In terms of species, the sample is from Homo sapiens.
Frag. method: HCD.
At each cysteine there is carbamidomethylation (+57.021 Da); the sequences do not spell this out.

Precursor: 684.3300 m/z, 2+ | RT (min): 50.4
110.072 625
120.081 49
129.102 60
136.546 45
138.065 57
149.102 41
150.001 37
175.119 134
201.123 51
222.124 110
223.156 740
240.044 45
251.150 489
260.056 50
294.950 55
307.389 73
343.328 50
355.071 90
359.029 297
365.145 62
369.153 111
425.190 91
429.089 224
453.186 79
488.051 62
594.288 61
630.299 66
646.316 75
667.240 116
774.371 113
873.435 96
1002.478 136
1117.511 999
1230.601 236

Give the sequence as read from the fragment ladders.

The uncharged mass of the precursor at m/z 684.3300 (2+) is 1366.645 Da.

Here is the y series, read from the C-terminus and starting from water plus a proton (19.018):
y1 175.119: +156.101 = R
y 646.316: +471.197 = unidentified residues
y 774.371: +128.055 = Q
y 873.435: +99.064 = V
y 1002.478: +129.043 = E
y 1117.511: +115.033 = D
y 1230.601: +113.090 = L/I
Delta (MH+ - last y): 137.05 = H

b-ion series, N-terminus onward, starting at 1.007 (a proton):
b2 251.150: +250.143 = a mass that would fit H + L/I
b 594.288: +343.138 = unidentified residues

That gives HLDEVQ<gap 471.197>R; these steps do not settle the rest. I and L are not distinguished.

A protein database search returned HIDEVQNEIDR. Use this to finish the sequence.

NEID accounts for the 471.197 gap (calc. 471.197).
Calculated mass 1366.648 Da; observed 1366.645 Da.

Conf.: 99%
Fragment assignments:
175.12 y1
646.32 y5
774.37 y6
873.44 y7
1002.48 y8
1117.51 y9
1230.60 y10
251.15 b2
594.29 b5
223.16 a2
110.07 immonium H